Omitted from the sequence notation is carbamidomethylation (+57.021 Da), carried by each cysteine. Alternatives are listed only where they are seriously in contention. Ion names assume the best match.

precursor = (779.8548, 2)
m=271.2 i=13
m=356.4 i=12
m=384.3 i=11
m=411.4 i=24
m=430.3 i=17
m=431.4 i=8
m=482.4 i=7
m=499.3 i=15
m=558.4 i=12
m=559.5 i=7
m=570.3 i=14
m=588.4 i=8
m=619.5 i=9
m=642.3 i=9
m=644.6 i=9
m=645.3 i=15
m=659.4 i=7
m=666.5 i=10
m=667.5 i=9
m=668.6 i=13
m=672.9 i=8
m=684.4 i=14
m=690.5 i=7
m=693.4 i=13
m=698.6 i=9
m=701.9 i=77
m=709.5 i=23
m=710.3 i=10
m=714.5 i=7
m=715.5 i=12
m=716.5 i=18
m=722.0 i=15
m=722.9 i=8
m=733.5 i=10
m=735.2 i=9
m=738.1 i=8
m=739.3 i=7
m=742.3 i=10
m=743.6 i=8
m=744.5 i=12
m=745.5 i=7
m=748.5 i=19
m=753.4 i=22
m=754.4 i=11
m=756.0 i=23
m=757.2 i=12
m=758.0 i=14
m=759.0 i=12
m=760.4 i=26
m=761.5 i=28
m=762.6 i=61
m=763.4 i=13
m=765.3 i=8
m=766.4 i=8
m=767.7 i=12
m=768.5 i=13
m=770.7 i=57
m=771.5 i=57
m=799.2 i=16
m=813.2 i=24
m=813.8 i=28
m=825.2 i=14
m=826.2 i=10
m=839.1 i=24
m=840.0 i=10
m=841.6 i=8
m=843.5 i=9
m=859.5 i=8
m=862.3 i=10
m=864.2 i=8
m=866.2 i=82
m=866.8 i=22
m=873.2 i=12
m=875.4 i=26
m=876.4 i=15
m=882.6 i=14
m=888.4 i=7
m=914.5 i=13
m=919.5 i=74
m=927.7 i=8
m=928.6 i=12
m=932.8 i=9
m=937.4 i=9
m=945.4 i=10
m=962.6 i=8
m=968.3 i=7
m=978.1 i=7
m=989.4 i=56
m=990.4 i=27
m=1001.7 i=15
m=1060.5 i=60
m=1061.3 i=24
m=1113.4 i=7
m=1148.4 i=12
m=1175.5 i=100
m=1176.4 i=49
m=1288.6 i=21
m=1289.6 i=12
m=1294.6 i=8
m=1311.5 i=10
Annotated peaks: 411.4 = y3 +YTK; 558.4 = y4 +F; 645.3 = y5 +S; 760.4 = y6 +D; 875.4 = y7 +D; 989.4 = y8 +N; 1060.5 = y9 +A; 1175.5 = y10 +D; 588.4 = y10^2; 1288.6 = y11 +L; 701.9 = y12^2 +N; 271.2 = b3 +GVN; 384.3 = b4 +L; 499.3 = b5 +D; 570.3 = b6 +A; 684.4 = b7 +N; 914.5 = b9 +DD; 1148.4 = b11 +SF; 1311.5 = b12 +Y; 482.4 = b5-NH3; 1294.6 = b12-NH3; 742.3 = y6-H2O or y13-H2O^2; 770.7 = precursor-H2O^2; 876.4 = y7 13C; 990.4 = y8 13C; 1061.3 = y9 13C; 1176.4 = y10 13C; 1289.6 = y11 13C
Sequence: GVNLDANDDSFYTK, 99%
Modifications: none | Explained intensity: 40% | Neutral mass: 1557.695 Da | Residues whose order the peaks leave open: G1-V2, T13-K14

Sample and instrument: Organism: Magallana gigas. Recorded for this sample: material: gill mitochondria; extract: phosphoprotein-enriched mitochondrial proteins. Proteolytic enzyme: trypsin. Expect fragment mass errors of up to 0.5 m/z.